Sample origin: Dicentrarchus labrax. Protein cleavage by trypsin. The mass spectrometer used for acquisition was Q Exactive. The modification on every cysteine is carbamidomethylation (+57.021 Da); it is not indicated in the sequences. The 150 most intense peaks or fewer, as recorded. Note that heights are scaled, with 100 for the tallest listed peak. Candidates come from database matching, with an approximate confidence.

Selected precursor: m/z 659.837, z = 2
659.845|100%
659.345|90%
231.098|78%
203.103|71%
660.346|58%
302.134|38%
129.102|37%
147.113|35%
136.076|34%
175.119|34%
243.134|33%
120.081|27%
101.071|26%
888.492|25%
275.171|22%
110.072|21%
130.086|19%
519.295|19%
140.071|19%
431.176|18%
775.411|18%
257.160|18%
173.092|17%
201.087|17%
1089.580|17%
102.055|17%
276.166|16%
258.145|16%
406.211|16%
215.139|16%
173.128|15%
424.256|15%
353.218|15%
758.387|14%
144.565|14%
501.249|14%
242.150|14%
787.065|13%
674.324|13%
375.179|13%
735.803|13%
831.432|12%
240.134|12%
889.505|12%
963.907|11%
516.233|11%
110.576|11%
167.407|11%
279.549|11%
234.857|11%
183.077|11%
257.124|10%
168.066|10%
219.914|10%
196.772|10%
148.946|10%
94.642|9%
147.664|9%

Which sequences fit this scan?
1. TEAEIQQMIQK - very strong, 98%

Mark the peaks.
* 101.071 = immonium Q
* 102.055 = immonium E
* 129.102 = y1-H2O
* 130.086 = y1-NH3
* 147.113 = y1
* 203.103 = a2
* 231.098 = b2
* 257.160 = y2-H2O
* 258.145 = y2-NH3
* 275.171 = y2
* 302.134 = b3
* 431.176 = b4
* 501.249 = internal IQQM
* 519.295 = y4
* 758.387 = y6-NH3
* 775.411 = y6
* 888.492 = y7

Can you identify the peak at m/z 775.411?
For m/z 775.411, the assignment is y6: the last 6 residues (QQMIQK), charge 1+.

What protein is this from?
Uncharacterized protein (LOC127364473, A0A8C4DJU5), residues 220 to 230; number of other genes with the same peptide: 16.

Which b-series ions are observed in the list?
b2, b3 and b4.